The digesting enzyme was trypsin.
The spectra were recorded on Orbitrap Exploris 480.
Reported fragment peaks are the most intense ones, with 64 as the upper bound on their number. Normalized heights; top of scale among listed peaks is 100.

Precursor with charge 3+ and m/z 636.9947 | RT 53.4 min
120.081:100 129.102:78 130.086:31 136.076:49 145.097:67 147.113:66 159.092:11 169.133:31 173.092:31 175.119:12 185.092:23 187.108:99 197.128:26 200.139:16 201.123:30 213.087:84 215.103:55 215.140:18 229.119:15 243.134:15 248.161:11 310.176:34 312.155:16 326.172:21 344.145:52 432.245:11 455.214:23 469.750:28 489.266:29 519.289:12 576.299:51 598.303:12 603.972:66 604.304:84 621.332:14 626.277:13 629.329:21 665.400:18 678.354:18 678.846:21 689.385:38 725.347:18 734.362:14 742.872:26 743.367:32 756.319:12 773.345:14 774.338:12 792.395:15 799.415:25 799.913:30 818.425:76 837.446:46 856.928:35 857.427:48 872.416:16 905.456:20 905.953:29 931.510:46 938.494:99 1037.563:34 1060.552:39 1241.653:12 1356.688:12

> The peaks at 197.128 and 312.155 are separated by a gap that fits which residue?
The two peaks differ by 115.027; this matches aspartate (D), residue mass 115.027.

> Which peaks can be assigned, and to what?
y1	147.113
y2	310.176
y5	665.400
y7	837.446
y8	938.494
y8++	469.750
y9	1037.563
y9++	519.289
y11	1241.653
y11++	621.332
y12++	678.354
y13++	742.872
y14++	799.415
y15++	856.928
y16++	905.456
y16+++	603.972
b2	197.128
b3	312.155
b7	725.347
b8	872.416
y1-H2O	129.102
y1-NH3	130.086
y13-NH3++	734.362
a2	169.133
int(PDI)	326.172
int(PDIE)	455.214
int(PDIENG)	626.277
Imm-F	120.081
Imm-Y	136.076
y16+++ isotope	604.304
y13++ isotope	743.367
y14++ isotope	799.913
y15++ isotope	857.427
y16++ isotope	905.953

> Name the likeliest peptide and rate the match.
VPDIENGFVTGDKQVYK
Confidence: 0.99
Further peaks fit a co-eluting peptide: DVEIEISGPSTK [z=2] - b2 215.103, y2 248.161, b3 344.145, y4 432.245, y5 489.266, y6 576.299, y7 689.385, y8 818.425, y9 931.510, y10 1060.552